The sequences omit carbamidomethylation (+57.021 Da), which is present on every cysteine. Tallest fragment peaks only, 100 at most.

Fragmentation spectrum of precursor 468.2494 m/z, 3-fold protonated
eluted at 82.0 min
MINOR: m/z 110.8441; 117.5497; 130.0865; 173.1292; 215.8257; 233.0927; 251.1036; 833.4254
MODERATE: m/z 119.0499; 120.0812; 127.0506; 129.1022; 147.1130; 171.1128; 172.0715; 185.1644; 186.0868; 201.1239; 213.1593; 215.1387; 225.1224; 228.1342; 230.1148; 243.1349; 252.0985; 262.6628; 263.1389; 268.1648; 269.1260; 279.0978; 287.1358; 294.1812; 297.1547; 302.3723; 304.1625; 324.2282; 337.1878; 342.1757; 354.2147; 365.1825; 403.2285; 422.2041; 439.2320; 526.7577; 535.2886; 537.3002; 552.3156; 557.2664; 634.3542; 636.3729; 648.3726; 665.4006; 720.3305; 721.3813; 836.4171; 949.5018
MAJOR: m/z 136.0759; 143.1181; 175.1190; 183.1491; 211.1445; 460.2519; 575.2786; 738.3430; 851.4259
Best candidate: GLGNPLLYDGVER
Match probability: 99%
Modifications: none
Share of listed intensity explained: 70%
From protein: Cytochrome b-c1 complex subunit 2, mitochondrial (QCR2, P07257)
Position in protein: 154-166
Measured neutral mass: 1401.726 Da
Order not shown by the fragments: G1-L2
Peak labels:
mz,ion
136.0759,Imm-Y
143.1181,a2
171.1128,b2
172.0715,internal GN
175.1190,y1
183.1491,internal PL-CO
211.1445,internal PL
228.1342,b3
251.1036,internal YD-CO
269.1260,internal GNP
279.0978,internal YD
287.1358,y2-NH3
304.1625,y2
324.2282,internal PLL
342.1757,b4
403.2285,y3
422.2041,b5-NH3
439.2320,b5
460.2519,y4
535.2886,b6-NH3
552.3156,b6
557.2664,y5-H2O
575.2786,y5
648.3726,b7-NH3
665.4006,b7
720.3305,y6-H2O
738.3430,y6
851.4259,y7
Probably co-isolated: VLELLDSPDFKK/3 at m/z 468.60, with y1 147.1130, b2 213.1593, y4 537.3002, y5 634.3542, y7 836.4171, y8 949.5018

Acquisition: The specimen is from Saccharomyces cerevisiae. Mitochondria (1 mg) isolated by differential centrifugation, solubilised in 1% digitonin, separated by blue native gradient PAGE, cryo-sliced (300 µm); slices digested and analysed by LC-MS/MS on an Orbitrap Exploris 480. Sample conditions: material: isolated mitochondria; extract: digitonin-solubilised protein complexes, blue native gel slice; fraction: gel slice 113. Digestion protease: trypsin. Acquisition instrument: Orbitrap Exploris 480.